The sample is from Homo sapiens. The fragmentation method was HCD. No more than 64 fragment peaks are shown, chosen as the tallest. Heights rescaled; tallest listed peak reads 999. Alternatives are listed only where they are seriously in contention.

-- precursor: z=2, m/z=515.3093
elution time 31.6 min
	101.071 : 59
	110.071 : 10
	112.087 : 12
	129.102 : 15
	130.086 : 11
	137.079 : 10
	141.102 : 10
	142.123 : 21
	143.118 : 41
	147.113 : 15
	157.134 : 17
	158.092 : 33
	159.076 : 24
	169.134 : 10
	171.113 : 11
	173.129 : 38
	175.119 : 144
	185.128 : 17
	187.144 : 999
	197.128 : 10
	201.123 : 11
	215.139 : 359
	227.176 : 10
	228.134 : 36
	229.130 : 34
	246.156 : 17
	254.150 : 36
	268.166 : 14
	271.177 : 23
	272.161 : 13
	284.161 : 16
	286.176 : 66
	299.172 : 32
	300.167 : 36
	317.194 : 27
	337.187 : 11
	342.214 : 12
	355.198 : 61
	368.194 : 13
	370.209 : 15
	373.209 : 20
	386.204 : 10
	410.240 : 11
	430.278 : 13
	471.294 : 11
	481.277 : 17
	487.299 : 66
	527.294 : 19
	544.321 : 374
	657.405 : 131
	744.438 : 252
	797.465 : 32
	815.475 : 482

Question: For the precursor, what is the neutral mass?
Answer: 1028.604 Da. Working: subtract the proton mass 1.00728 from the m/z, then multiply by 2.

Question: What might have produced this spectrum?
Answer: TLASIGGLAAR [0.99]

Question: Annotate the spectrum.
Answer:
y1 175.119
y2 246.156
y3 317.194
y4 430.278
y5 487.299
y6 544.321
y7 657.405
y8 744.438
y9 815.475
b2 215.139
b3 286.176
b4 373.209
y1-NH3 158.092
y2-NH3 229.130
y3-NH3 300.167
y6-NH3 527.294
y9-H2O 797.465
b2-H2O 197.128
b3-H2O 268.166
b4-H2O 355.198
a2 187.144
IG-CO internal 143.118
LA-CO internal 157.134
AS internal 159.076
IG internal 171.113
SI-CO internal 173.129
LA internal 185.128
SI internal 201.123
IGG internal 228.134
LAS-H2O internal 254.150
LAS internal 272.161
GGLA internal 299.172
immonium R-NH3 112.087